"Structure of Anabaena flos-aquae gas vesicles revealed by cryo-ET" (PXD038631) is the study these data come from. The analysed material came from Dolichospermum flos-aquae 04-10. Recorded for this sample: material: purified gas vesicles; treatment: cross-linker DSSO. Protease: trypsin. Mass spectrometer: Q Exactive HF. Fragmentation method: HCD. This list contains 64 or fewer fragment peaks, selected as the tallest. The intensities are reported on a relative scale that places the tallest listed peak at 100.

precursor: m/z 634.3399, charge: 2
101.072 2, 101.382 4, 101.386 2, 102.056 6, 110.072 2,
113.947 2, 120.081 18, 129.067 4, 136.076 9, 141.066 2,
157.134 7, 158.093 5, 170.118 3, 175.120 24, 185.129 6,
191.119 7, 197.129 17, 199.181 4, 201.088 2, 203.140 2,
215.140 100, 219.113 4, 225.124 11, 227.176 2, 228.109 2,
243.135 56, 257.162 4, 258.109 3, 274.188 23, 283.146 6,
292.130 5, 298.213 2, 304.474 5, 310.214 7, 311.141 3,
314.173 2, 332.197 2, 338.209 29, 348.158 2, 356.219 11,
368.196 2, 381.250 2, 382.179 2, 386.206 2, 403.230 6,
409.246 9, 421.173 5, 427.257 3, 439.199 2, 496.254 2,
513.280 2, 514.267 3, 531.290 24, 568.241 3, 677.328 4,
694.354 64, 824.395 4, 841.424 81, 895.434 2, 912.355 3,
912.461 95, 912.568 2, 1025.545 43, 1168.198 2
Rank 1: ELLAFYQEVR (prob. 0.99)
Formula: C59H90N14O17
Calculated mass: 1266.6608 Da
Precursor mass error: +3.5 ppm
Matched intensity: 91%
Bonds covered: 8 of 9
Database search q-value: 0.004
Protein: Gas vesicle protein GvpC (gvpC, A0ACC7S114)
Protein positions: 113-122
Measured neutral mass: 1266.665 Da
Termini: one end was not made by the enzyme
Stretches of unproven order: E1-L2
Peak identities: {"y_1": 175.120, "y_2": 274.188, "y_3": 403.230, "y_4": 531.290, "y_5": 694.354, "y_6": 841.424, "y_7": 912.461, "y_8": 1025.545, "y_8²⁺": 513.280, "b_2": 243.135, "b_3": 356.219, "b_4": 427.257, "y_1-NH3": 158.093, "y_2-NH3": 257.162, "y_3-NH3": 386.206, "y_4-NH3": 514.267, "y_5-NH3": 677.328, "y_6-NH3": 824.395, "y_7-NH3": 895.434, "b_2-H2O": 225.124, "b_3-H2O": 338.209, "b_4-H2O": 409.246, "a_1": 102.056, "a_2": 215.140, "int(LA-CO)": 157.134, "int(LA)": 185.129, "int(AF-CO)": 191.119, "int(LL-CO)": 199.181, "int(AF)": 219.113, "int(LL)": 227.176, "int(QE)": 258.109, "int(FY-CO)": 283.146, "int(YQ)": 292.130, "int(LLA)": 298.213, "int(FY)": 311.141, "int(LAF)": 332.197, "int(AFY)": 382.179, "int(YQE)": 421.173, "int(FYQ)": 439.199, "int(FYQE)": 568.241, "imm Q": 101.072, "imm F": 120.081, "imm Y": 136.076}